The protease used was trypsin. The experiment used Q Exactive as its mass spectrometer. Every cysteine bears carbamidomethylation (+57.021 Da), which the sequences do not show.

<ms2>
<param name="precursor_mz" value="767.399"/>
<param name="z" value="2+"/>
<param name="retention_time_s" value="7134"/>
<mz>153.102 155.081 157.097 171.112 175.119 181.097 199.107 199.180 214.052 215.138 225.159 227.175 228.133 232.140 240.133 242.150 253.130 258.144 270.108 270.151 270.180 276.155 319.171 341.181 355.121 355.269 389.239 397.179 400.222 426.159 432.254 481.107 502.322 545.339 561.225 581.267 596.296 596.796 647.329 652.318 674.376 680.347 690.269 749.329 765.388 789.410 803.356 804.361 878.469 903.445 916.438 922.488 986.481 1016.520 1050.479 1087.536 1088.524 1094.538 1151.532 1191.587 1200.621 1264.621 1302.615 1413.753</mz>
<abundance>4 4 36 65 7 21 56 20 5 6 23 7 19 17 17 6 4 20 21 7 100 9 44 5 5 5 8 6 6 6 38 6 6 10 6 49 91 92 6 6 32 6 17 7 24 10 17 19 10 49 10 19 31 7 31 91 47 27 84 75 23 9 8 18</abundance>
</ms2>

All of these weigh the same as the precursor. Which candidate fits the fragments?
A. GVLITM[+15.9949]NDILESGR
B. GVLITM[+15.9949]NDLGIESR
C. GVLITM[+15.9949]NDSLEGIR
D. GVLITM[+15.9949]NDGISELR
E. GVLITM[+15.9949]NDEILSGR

E = GVLITM[+15.9949]NDEILSGR. For the b and y ions, the match counts are 11 for A, 9 for B, 9 for C, 9 for D and 13 for E.

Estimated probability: 99%
Fragment ions:
157.10 b2
175.12 y1
232.14 y2
258.14 int. LSG
270.18 b3
319.17 y3
432.25 y4
545.34 y5
674.38 y6
680.35 y12-H2O^2
789.41 y7
903.45 y8
986.48 y9-CH4SO
1050.48 y9
1087.54 y10-CH4SO
1151.53 y10
1200.62 y11-CH4SO
1264.62 y11
Looks chimeric with: AAPTPGDYQELLEK [z=2] - b3 240.13, y2 276.16, b4 341.18, y3 389.24, y4 502.32, y7 922.49, y9 1094.54, y10 1191.59